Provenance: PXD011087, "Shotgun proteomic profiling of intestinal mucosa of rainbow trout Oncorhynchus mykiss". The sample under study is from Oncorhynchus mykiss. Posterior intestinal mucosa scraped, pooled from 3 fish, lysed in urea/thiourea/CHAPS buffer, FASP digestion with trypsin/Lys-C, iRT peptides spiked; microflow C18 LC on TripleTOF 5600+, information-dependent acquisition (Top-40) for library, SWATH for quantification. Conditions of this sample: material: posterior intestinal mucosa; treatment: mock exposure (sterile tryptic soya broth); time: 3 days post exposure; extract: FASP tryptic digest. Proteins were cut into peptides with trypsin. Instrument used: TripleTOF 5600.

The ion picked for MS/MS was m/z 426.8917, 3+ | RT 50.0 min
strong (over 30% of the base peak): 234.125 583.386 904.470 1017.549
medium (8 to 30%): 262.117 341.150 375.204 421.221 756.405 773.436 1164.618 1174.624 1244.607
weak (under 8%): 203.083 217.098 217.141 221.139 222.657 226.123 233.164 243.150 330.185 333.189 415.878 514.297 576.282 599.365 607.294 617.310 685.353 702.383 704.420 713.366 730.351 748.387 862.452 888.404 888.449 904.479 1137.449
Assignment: NFIMAEELRR (prob. 99%)
Modifications: none
Elemental formula: C55H91N17O16S
Calculated mass: 1277.6550 Da
Bond coverage: 6 of 9
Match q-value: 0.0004
Observed mass: 1277.653 Da
Stretches of unproven order: L8-R10
Fragment ions: 1017.549 is y8 | 904.470 is y7 | 234.125 is a2 | 1164.618 is y9 | 773.436 is y6 | 375.204 is b3 | 756.405 is y6-NH3 | 262.117 is b2 | 421.221 is precursor-NH3 3+ | 702.383 is y5 | 203.083 is MA internal | 222.657 is y3 2+ | 685.353 is y5-NH3